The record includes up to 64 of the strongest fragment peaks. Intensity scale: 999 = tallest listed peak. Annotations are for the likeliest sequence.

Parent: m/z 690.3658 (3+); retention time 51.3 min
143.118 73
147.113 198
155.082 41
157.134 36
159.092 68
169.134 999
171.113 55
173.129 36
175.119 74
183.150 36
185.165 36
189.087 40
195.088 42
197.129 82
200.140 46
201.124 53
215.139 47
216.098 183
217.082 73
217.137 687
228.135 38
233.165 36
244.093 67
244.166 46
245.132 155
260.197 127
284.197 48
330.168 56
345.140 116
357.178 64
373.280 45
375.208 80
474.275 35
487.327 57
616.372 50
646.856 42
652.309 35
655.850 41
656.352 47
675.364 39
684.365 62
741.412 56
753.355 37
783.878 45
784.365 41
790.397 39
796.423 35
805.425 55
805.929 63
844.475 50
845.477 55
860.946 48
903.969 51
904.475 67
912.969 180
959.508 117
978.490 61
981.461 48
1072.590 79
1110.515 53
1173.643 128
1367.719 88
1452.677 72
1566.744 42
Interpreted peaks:
147.113 → y1
260.197 → y2
373.280 → y3
487.327 → y4
244.166 → y4++
616.372 → y5
844.475 → y7
959.508 → y8
1072.590 → y9
1173.643 → y10
655.850 → y11++
1367.719 → y12
684.365 → y12++
805.425 → y14++
912.969 → y16++
978.490 → y17++
245.132 → b2
646.856 → y11-H2O++
675.364 → y12-H2O++
796.423 → y14-H2O++
860.946 → y15-NH3++
903.969 → y16-H2O++
217.137 → a2
143.118 → internal LG-CO
171.113 → internal LG
195.088 → internal GH
197.129 → internal TI-H2O
200.140 → internal NL-CO
215.139 → internal TI
216.098 → internal SQ
228.135 → internal NL
244.093 → internal EN
330.168 → internal TID
345.140 → internal SQE
357.178 → internal ENL
656.352 → y11++ isotope
805.929 → y14++ isotope
845.477 → y7 isotope
904.475 → y16-H2O++ isotope
Likeliest peptide: LMSQELGHTIDEVENLIK (firm, 99%)
Molecular formula: C89H149N23O31S; Theoretical neutral mass: 2068.0511 Da; Precursor error: +11.8 ppm; Bond coverage: 14 of 17; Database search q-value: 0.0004; Order not fixed by the main ion series: S3-Q4, E5-L6, E12-V13

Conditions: The proteins were cleaved with trypsin. The instrument used was Q Exactive HF.